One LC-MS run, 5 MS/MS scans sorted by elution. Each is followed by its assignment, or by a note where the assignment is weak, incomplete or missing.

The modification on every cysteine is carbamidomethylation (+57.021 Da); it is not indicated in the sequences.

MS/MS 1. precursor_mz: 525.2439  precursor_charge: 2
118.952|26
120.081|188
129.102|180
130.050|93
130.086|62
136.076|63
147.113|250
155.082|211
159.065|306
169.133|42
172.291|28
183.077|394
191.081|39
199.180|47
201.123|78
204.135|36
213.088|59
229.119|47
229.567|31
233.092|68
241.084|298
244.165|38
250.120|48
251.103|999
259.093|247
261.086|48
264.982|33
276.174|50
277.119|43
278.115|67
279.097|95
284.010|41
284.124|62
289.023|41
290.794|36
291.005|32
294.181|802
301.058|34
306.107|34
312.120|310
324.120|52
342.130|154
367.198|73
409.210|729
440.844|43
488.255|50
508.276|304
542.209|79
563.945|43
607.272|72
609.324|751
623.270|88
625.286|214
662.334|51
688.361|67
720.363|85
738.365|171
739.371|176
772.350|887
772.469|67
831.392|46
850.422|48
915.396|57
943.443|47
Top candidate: (-17.03)-QAEETVDFK, 0.99
Organism: Homo sapiens; Observed mass: 1048.473 Da
Fragment matches:
m/z 120.081: imm F
m/z 129.102: y1-H2O
m/z 130.086: y1-NH3
m/z 147.113: y1
m/z 155.082: a2
m/z 183.077: b2
m/z 201.123: internal TV
m/z 241.084: internal EE-H2O
m/z 259.093: internal EE
m/z 284.124: a3
m/z 294.181: y2
m/z 312.120: b3
m/z 409.210: y3
m/z 508.276: y4
m/z 542.209: b5
m/z 609.324: y5
m/z 623.270: b6-H2O
m/z 720.363: y6-H2O
m/z 738.365: y6

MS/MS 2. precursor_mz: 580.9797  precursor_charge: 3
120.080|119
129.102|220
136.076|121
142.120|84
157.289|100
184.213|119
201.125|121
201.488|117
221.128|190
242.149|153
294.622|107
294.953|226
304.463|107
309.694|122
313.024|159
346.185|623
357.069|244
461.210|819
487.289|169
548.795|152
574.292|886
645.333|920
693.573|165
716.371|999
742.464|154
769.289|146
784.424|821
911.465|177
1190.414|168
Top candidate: KALSSPAELQAAIDGNR, 0.90
Organism: Homo sapiens; Observed mass: 1739.917 Da
Fragment matches:
m/z 201.125: internal LS
m/z 242.149: internal LQ
m/z 346.185: y3
m/z 461.210: y4
m/z 487.289: b5
m/z 574.292: y5
m/z 645.333: y6
m/z 716.371: y7
m/z 784.424: b8

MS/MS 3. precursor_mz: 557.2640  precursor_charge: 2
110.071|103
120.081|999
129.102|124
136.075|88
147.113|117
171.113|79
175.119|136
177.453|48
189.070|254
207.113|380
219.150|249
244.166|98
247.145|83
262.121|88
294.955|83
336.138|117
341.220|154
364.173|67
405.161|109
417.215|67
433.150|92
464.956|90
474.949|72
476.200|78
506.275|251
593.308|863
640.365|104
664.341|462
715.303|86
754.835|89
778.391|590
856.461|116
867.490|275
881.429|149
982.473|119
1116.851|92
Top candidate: MGFNASSMLR, 0.99
Observed mass: 1112.513 Da
Fragment matches:
m/z 120.081: imm F
m/z 175.119: y1
m/z 189.070: b2
m/z 262.121: internal FN
m/z 336.138: b3
m/z 433.150: b4-NH3
m/z 506.275: y4
m/z 593.308: y5
m/z 664.341: y6
m/z 778.391: y7
m/z 982.473: y9

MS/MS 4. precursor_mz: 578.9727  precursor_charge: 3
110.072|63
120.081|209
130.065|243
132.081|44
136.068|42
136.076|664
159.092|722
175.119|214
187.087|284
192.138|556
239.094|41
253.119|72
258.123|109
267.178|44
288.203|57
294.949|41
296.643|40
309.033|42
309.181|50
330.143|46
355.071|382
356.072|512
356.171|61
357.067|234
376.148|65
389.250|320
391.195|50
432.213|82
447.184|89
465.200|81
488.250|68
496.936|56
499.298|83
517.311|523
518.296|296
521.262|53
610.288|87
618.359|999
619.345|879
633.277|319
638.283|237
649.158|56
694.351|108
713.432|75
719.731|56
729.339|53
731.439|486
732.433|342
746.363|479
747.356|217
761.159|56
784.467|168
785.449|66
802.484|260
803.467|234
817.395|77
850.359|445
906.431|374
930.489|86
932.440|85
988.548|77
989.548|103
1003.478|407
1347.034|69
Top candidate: FAHNYIWALTQTLR via the M+1 peak, 0.90
Organism: Homo sapiens; Observed mass: 1733.896 Da (M+1 peak)
Fragment matches:
m/z 110.072: imm H
m/z 120.081: imm F
m/z 136.076: imm Y
m/z 159.092: imm W
m/z 175.119: y1
m/z 258.123: internal WA
m/z 288.203: y2
m/z 356.171: b3
m/z 389.250: y3
m/z 391.195: internal NYI
m/z 499.298: y4-H2O
m/z 517.311: y4
m/z 618.359: y5
m/z 633.277: b5
m/z 713.432: y6-H2O
m/z 729.339: b6-NH3
m/z 731.439: y6
m/z 746.363: b6
m/z 784.467: y7-H2O
m/z 785.449: y7-NH3
m/z 802.484: y7
m/z 932.440: b7
m/z 988.548: y8
m/z 989.548: y8 M+1
m/z 1003.478: b8

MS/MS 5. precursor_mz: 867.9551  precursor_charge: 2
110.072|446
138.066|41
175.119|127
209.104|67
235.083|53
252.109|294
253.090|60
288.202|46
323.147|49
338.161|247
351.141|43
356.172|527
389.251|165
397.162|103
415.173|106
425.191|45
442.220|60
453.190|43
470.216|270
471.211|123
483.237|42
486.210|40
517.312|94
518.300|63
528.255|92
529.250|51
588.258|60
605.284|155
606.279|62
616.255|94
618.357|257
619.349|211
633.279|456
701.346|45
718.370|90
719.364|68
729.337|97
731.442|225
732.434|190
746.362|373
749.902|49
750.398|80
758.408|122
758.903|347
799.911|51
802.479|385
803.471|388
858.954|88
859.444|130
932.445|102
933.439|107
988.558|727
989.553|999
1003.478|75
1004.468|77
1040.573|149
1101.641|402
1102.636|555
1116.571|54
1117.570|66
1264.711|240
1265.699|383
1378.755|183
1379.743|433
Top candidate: FAHNYIWALTQ(+0.98)TLR, 0.60; FAHNYIWALTQTLR via the M+1 peak, 0.25; FAHNYIWALTETLR, 0.15
Observed mass: 1733.896 Da
Fragment matches, taking the likeliest candidate:
m/z 110.072: imm H
m/z 175.119: y1
m/z 209.104: internal AH
m/z 252.109: internal HN
m/z 288.202: y2
m/z 323.147: internal AHN
m/z 338.161: b3-H2O
m/z 356.172: b3
m/z 389.251: y3
m/z 415.173: internal HNY
m/z 442.220: a4
m/z 453.190: b4-NH3
m/z 470.216: b4
m/z 486.210: internal AHNY
m/z 518.300: y4
m/z 605.284: a5
m/z 616.255: b5-NH3
m/z 619.349: y5
m/z 633.279: b5
m/z 718.370: a6
m/z 729.337: b6-NH3
m/z 732.434: y6
m/z 746.362: b6
m/z 749.902: y12-H2O++
m/z 750.398: y12-NH3++
m/z 758.903: y12++
m/z 803.471: y7
m/z 858.954: prec-H2O++
m/z 859.444: prec-NH3++
m/z 932.445: b7
m/z 989.553: y8
m/z 1003.478: b8
m/z 1102.636: y9
m/z 1116.571: b9
m/z 1117.570: b9 M+1
m/z 1265.699: y10
m/z 1379.743: y11

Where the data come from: Taxonomy: Homo sapiens. Proteolytic enzyme: trypsin. Fragmentation: HCD.